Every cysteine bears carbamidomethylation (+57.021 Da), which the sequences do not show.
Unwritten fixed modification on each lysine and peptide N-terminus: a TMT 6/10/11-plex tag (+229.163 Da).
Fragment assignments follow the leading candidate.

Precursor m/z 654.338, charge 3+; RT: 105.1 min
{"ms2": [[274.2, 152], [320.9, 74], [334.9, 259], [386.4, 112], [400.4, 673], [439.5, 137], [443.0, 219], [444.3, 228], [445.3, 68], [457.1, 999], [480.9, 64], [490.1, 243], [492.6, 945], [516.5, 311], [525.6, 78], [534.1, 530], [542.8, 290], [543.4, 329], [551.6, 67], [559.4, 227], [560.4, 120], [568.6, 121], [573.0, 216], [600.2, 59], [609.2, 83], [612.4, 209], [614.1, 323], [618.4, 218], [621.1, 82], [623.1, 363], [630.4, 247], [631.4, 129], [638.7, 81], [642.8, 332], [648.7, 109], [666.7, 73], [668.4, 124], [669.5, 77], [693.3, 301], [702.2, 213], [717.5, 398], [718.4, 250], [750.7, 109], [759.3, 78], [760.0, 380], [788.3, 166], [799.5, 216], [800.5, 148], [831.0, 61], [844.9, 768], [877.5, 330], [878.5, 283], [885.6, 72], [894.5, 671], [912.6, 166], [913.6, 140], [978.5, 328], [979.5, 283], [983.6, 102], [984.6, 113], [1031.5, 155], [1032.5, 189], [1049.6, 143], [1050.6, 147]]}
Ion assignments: 274.2 = y2, 444.3 = y4, 559.4 = y5, 630.4 = y6, 717.5 = y7, 877.5 = y8, 439.5 = y8(2+), 978.5 = y9, 490.1 = y9(2+), 1049.6 = y10, 525.6 = y10(2+), 668.4 = b4, 334.9 = b4(2+), 799.5 = b5, 400.4 = b5(2+), 912.6 = b6, 457.1 = b6(2+), 983.6 = b7, 492.6 = b7(2+), 542.8 = b8(2+), 623.1 = b9(2+), 666.7 = b10(2+), 702.2 = b11(2+), 759.3 = b12(2+), 612.4 = y6-H2O, 480.9 = y9-H2O(2+), 1031.5 = y10-H2O, 1032.5 = y10-NH3, 445.3 = y4+i, 631.4 = y6+i
Best candidate: HMGLMLATCSADGIVR, probability 99%
Bond coverage: 10 of 15 | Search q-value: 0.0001 | Protein match: Nucleoporin SEH1 (SEH1L, Q96EE3) | Protein positions: 125-140 | Taxon: Homo sapiens | Observed mass: 1959.992 Da | Order not shown by the fragments: H1-L4, G13-I14, V15-R16

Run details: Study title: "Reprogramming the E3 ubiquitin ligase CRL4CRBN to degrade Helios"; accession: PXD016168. The sample under study is from Homo sapiens. Recorded for this sample: run type: fraction series; strain: Jurkat; material: cells; health: T-cell acute lymphoblastic leukemia cell line; time: 4 hours; tmt channels: vehicle (DMSO) x3, ALV1 1 µM, ALV2 1 µM; fraction: 10. The digestion used trypsin. Spectra were acquired by CID fragmentation; the instrument was Orbitrap Fusion Lumos. MS2 resolution: low (0.5 m/z tolerance).